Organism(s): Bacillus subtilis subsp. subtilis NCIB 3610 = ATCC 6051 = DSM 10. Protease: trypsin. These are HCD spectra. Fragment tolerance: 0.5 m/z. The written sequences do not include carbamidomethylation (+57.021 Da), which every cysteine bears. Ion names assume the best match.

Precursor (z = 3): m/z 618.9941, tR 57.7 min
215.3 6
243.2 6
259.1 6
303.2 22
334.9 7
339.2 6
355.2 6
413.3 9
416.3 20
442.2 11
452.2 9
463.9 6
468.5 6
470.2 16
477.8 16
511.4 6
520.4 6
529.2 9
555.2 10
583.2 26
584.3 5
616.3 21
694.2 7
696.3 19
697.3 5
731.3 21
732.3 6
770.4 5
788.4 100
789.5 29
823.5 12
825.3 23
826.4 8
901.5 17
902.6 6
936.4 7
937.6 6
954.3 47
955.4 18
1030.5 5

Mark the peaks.
303.2 = y3+, 416.3 = y4+, 529.2 = y5+, 616.3 = y6+, 731.3 = y7+, 788.4 = y8+, 901.5 = y9+, 1030.5 = y10+, 470.2 = b4+, 583.2 = b5+, 696.3 = b6+, 825.3 = b7+, 413.3 = b7++, 954.3 = b8+, 477.8 = b8++, 770.4 = y8-H2O+, 936.4 = b8-H2O+, 555.2 = a5+, 442.2 = a4+ or y9-H2O++, 584.3 = b5+ isotope, 697.3 = b6+ isotope, 732.3 = y7+ isotope, 789.5 = y8+ isotope, 826.4 = b7+ isotope, 902.6 = y9+ isotope, 955.4 = b8+ isotope

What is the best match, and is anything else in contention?
MSNHILEELGDSILGVK - 99%

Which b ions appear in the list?
b4, b5, b6, b7 and b8.

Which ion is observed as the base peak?
The ion at m/z 788.4 is y8+, corresponding to the last 8 residues (GDSILGVK), charge 1+.

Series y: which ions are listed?
y3, y4, y5, y6, y7, y8, y9 and y10.

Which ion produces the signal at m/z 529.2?
m/z 529.2: y5+, the last 5 residues (ILGVK), charge 1+.